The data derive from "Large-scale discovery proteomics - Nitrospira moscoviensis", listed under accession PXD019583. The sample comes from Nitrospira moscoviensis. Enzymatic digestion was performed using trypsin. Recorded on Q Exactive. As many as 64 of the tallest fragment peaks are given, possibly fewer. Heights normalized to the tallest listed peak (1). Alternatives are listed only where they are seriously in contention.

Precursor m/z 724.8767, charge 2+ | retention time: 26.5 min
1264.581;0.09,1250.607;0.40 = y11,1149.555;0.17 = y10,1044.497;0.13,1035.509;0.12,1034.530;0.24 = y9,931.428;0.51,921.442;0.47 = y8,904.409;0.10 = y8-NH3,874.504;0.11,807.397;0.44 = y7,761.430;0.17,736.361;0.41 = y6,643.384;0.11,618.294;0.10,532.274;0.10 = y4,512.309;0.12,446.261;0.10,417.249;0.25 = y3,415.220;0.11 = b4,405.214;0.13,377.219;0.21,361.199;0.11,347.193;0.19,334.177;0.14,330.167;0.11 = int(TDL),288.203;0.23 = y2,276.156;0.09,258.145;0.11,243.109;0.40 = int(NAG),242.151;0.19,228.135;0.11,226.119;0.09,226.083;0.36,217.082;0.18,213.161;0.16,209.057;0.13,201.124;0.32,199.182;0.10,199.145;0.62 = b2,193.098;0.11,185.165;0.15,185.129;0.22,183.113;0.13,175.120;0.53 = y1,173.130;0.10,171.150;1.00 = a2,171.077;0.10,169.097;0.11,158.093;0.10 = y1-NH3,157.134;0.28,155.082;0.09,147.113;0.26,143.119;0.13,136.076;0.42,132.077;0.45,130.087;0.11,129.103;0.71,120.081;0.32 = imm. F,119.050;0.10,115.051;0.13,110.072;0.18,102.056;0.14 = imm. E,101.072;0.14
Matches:
#1 VVTDLNAGFDEIR, probability 99%
Modifications: none
Formula: C63H101N17O22
Share of listed intensity explained: 43%
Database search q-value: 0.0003
Source protein: Putative 2-deoxycytidine 5-triphosphate deaminase (NITMOv2_4080, A0A0K2GHY9)
Residues: 128-140
Taxon: Nitrospira moscoviensis
Measured neutral mass: 1447.739 Da
Order not shown by the fragments: G8-F9